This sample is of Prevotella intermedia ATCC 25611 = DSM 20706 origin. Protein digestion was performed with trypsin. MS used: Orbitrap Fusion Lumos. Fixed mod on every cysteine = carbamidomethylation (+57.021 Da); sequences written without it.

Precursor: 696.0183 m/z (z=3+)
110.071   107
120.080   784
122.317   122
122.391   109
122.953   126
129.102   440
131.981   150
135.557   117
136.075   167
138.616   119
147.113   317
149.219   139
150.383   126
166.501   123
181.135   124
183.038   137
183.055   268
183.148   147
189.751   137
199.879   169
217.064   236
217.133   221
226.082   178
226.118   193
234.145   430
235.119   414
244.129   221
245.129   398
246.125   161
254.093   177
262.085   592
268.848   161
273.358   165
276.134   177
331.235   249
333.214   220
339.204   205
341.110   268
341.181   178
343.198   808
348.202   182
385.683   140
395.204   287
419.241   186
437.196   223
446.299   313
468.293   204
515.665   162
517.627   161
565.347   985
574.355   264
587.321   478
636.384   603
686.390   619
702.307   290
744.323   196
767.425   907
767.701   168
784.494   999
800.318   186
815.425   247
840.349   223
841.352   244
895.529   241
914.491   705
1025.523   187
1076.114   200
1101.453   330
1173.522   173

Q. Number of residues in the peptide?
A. 18 residues.

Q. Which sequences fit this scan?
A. KDVPFVENDQFMAPHIAK (near certain)

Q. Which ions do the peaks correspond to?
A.
  110.071 immonium H
  120.080 immonium F
  129.102 y1-H2O
  147.113 y1
  226.118 b2-H2O
  244.129 b2
  331.235 y3
  343.198 b3
  348.202 internal-PHI
  419.241 internal-APHI
  437.196 internal-MAPH
  468.293 y4
  565.347 y5
  587.321 b5
  636.384 y6
  686.390 b6
  702.307 internal-PFVEND
  767.425 y7
  815.425 b7
  914.491 y8
  1025.523 y9-NH3